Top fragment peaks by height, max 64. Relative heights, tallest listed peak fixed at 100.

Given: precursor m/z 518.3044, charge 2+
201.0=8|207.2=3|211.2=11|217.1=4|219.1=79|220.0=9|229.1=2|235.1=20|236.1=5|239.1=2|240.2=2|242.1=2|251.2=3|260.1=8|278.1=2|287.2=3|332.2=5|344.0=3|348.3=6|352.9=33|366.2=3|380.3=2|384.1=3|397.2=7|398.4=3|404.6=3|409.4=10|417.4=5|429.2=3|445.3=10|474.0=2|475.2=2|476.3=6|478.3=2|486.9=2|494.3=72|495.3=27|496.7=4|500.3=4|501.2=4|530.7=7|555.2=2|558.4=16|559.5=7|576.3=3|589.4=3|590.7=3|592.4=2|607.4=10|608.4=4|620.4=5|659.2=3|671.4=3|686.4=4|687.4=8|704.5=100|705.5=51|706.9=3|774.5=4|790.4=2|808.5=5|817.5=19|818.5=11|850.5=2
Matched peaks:
* 260.1 = y2
* 397.2 = y3
* 494.3 = y4
* 607.4 = y5
* 704.5 = y6
* 352.9 = y6++
* 817.5 = y7
* 409.4 = y7++
* 219.1 = b2
* 332.2 = b3
* 429.2 = b4
* 445.3 = b8++
* 687.4 = y6-NH3
* 201.0 = b2-H2O
* 495.3 = y4 isotope
* 608.4 = y5 isotope
* 705.5 = y6 isotope
* 818.5 = y7 isotope
What it could be: {"SMLPLPHLK": "confident, 99%"}
Mods: none; Formula: C48H82N12O11S; Calculated monoisotopic mass: 1034.5947 Da; Precursor mass error: -0.4 ppm; Share of listed intensity explained: 70%; Bond coverage: 7 of 8; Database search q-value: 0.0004; Measured neutral mass: 1034.594 Da

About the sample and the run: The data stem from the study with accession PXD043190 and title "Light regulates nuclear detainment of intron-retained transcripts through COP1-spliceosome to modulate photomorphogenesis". The material is from Arabidopsis thaliana. Recorded for this sample: genotype: DCS5 overexpression (YFP tag); treatment: immunoprecipitation bait DCS5 (YFP tag). The proteins had been digested by trypsin. The instrument in this experiment was Orbitrap Fusion; ions were fragmented by HCD. Low-resolution MS/MS; allow 0.5 m/z on fragment masses.